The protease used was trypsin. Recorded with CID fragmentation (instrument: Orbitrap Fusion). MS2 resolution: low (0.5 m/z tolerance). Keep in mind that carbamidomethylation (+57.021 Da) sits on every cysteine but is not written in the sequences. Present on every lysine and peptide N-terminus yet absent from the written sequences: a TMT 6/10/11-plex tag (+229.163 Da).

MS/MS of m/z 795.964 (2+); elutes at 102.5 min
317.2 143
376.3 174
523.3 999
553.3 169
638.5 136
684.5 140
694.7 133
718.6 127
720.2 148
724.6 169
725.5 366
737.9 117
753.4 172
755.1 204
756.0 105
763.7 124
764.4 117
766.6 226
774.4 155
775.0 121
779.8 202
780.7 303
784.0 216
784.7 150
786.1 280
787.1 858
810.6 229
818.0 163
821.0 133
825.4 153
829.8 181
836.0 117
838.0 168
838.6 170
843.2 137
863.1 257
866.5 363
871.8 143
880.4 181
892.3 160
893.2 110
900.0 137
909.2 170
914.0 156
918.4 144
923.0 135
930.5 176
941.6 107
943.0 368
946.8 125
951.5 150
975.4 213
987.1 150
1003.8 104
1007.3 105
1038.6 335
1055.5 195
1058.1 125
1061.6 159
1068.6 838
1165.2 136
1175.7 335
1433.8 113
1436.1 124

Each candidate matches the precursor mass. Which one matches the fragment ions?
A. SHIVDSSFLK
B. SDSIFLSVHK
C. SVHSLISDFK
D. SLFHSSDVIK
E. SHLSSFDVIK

C. How many b and y ions does each candidate match? 3 for A, 4 for B, 13 for C, 3 for D and 3 for E.

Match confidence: 99%
Peak assignments:
| m/z | ion |
|---|---|
| 317.2 | b1 |
| 376.3 | y1 |
| 523.3 | y2 |
| 553.3 | b3 |
| 725.5 | y4 |
| 753.4 | b5 |
| 787.1 | prec-18^2 |
| 866.5 | b6 |
| 951.5 | y6 |
| 1038.6 | y7 |
| 1068.6 | b8 |
| 1175.7 | y8 |